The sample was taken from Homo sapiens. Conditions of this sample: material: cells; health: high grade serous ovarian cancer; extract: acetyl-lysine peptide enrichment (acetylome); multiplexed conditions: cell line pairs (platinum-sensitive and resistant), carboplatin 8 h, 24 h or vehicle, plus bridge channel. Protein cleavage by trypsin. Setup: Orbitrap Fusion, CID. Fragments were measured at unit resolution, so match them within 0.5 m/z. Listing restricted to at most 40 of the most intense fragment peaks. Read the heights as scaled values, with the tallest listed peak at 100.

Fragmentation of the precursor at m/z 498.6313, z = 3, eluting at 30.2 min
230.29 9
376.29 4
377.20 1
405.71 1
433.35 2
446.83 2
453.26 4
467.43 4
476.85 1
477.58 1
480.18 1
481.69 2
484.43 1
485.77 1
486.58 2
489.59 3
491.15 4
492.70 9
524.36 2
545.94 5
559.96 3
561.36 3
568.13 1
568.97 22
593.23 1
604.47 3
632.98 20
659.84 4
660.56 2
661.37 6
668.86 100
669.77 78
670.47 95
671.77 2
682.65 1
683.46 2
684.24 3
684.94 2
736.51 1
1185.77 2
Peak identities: {"230.29": "b2^2", "376.29": "y1", "467.43": "b6^2", "492.70": "parent-H2O^3", "568.97": "y8^2", "670.47": "b4"}
Likeliest peptide: (tmt)-QTNPTYLAK(tmt)
Reliability: 0.40
Alternative assignments: something else 0.60
Neutral mass: 1492.872 Da